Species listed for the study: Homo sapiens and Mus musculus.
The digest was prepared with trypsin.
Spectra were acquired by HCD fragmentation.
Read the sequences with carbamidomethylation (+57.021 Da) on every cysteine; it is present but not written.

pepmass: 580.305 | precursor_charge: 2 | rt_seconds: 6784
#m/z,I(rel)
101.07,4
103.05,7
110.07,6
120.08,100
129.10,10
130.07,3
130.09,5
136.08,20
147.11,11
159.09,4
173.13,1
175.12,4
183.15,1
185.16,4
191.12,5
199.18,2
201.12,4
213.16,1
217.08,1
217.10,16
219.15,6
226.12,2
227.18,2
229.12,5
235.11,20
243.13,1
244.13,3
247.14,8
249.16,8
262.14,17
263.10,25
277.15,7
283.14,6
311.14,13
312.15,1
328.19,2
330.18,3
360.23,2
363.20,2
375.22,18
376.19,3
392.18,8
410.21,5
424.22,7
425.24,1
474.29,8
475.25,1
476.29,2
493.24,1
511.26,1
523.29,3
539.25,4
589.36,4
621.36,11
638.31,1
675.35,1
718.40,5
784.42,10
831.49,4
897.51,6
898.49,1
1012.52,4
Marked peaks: [(147.11, "y1 +K"), (262.14, "y2 +D"), (375.22, "y3 +L"), (474.29, "y4 +V"), (621.36, "y5 +F"), (784.42, "y6 +Y"), (897.51, "y7 +L"), (263.10, "b2 +FD"), (376.19, "b3 +L"), (539.25, "b4 +Y"), (129.10, "y1-H2O"), (130.09, "y1-NH3"), (244.13, "y2-H2O"), (235.11, "a2"), (511.26, "a4"), (185.16, "int(VL-CO)"), (201.12, "int(DL-CO)"), (213.16, "int(VL)"), (219.15, "int(FV-CO)"), (229.12, "int(DL)"), (247.14, "int(FV)"), (249.16, "int(LY-CO)"), (277.15, "int(LY)"), (283.14, "int(YF-CO)"), (311.14, "int(YF)"), (328.19, "int(VLD)"), (360.23, "int(FVL)"), (392.18, "int(DLY)"), (410.21, "int(YFV)"), (424.22, "int(LYF)"), (475.25, "int(FVLD)"), (523.29, "int(LYFV)"), (120.08, "immonium F"), (136.08, "immonium Y")]
Peptide: FDLYFVLDK
Probability correct: 0.99
Modifications: none; Molecular formula: C58H82N10O15; Cleavages seen: 7 of 8; Precursor neutral mass: 1158.595 Da